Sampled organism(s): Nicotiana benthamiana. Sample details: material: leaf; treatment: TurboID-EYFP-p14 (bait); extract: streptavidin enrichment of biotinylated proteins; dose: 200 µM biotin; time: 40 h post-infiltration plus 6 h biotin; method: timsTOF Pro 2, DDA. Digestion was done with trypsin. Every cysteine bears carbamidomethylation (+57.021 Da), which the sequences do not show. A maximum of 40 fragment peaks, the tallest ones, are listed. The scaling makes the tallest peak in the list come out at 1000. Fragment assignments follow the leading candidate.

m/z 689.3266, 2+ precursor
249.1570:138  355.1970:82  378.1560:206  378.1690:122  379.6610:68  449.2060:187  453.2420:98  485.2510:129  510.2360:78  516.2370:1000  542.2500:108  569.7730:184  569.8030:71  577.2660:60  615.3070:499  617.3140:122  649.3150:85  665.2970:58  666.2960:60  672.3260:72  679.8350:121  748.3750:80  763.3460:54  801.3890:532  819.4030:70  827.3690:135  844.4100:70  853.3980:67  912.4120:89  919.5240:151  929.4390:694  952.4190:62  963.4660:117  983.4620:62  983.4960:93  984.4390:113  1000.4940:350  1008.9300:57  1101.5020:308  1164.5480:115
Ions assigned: y4 at 516.2370, y5 +V at 615.3070, y6 +W at 801.3890, y7 +Q at 929.4390, y8 +A at 1000.4940, b3 +DVY at 378.1690, b4 +A at 449.2060, b5 +Q at 577.2660, b6 +W at 763.3460, y7-NH3 at 912.4120, y8-NH3 at 983.4620, b7-H2O at 844.4100, int. AQWV at 485.2510
Leading candidate: DVYAQWVPEDR, probability 99%
Precursor error: +1.9 ppm
Backbone bonds with an ion: 5 of 10
Observed mass: 1376.639 Da
Order not fixed by the main ion series: D1-Y3, P8-R11